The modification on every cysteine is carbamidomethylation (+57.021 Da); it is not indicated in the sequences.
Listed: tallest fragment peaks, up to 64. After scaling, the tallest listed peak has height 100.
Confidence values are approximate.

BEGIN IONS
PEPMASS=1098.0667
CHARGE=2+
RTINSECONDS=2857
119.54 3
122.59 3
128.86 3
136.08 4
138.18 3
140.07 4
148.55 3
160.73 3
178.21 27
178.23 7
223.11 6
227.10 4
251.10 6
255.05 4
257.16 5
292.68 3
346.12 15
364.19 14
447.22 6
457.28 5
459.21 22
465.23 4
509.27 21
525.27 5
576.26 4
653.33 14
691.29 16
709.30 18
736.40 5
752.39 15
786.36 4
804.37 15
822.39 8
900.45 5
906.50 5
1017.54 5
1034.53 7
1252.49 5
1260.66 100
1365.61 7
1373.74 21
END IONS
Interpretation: SYLTEDILPEQGLQVSFQK
P(correct): 99%
Modifications: none
Precursor error: +1.4 ppm
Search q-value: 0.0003
Neutral mass: 2194.119 Da
Peak identities:
136.08  Imm-Y
223.11  a(2)+
227.10  int. PE
251.10  b(2)+
257.16  y(2)-H2O+
346.12  int. TED
364.19  b(3)+
447.22  b(4)-H2O+
459.21  int. LTED
465.23  b(4)+
509.27  y(4)+
525.27  int. PEQGL
576.26  b(5)-H2O+
653.33  int. PEQGLQ
691.29  b(6)-H2O+
709.30  b(6)+
736.40  y(6)+
804.37  b(7)-H2O+
822.39  b(7)+
906.50  y(8)+
1017.54  y(9)-NH3+
1260.66  y(11)+
1373.74  y(12)+

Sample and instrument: Instrument: Orbitrap Fusion ETD, HCD. Material: synthetic peptides.